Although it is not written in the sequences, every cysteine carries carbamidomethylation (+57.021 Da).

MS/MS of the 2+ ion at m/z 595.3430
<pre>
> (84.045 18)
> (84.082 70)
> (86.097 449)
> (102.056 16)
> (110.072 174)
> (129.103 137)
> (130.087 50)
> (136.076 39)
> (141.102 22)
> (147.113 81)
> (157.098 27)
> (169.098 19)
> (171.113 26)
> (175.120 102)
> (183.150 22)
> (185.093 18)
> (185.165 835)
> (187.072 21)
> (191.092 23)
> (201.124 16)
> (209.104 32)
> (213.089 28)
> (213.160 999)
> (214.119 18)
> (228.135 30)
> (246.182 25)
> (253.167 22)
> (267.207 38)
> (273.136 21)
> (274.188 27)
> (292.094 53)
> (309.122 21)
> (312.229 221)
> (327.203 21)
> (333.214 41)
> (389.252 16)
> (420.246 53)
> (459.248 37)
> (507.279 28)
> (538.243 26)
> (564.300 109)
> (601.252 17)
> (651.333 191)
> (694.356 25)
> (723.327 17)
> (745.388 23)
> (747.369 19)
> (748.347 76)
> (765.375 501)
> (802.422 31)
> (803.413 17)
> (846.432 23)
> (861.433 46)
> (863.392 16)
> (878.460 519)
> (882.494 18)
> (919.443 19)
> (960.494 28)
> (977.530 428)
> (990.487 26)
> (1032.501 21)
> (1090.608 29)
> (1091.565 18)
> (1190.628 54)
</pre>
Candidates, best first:
#1 VLVLNSGSSSVK	99%
PTMs: none
Molecular formula: C51H92N14O18
Calculated mass: 1188.6714 Da
Precursor error: +0.0 ppm
Share of listed intensity explained: 80%
Cleavages seen: 11 of 11
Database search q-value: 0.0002
Protein's organism: Streptomyces rimosus
Peak annotations: b(2) 213.160; a(2) 185.165; y(9) 878.460; y(8) 765.375; L/I immonium 86.097; y(10) 977.530; b(3) 312.229; y(7) 651.333; y(1)-H2O 129.103; y(6) 564.300; y(1) 147.113; y(8)-NH3 748.347; K-NH3 immonium 84.082; y(4) 420.246; y(1)-NH3 130.087; y(9)-NH3 861.433; y(3) 333.214; internal LN 228.135; y(11) 1090.608; y(10)-NH3 960.494; y(5) 507.279; y(2) 246.182; internal VLN 327.203; y(8)-H2O 747.369

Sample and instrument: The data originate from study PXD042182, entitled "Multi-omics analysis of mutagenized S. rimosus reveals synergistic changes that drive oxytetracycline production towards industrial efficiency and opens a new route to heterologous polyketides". Sample source (organism): Streptomyces rimosus subsp. rimosus. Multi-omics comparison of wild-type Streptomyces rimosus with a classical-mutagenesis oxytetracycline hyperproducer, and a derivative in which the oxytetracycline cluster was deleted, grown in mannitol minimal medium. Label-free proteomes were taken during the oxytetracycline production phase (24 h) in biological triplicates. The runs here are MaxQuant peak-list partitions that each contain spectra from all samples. Experimental condition: material: cells. Proteins were cut into peptides with trypsin. Acquired on Q Exactive HF. The software merged each recognised isotope cluster into one peak at charge 1.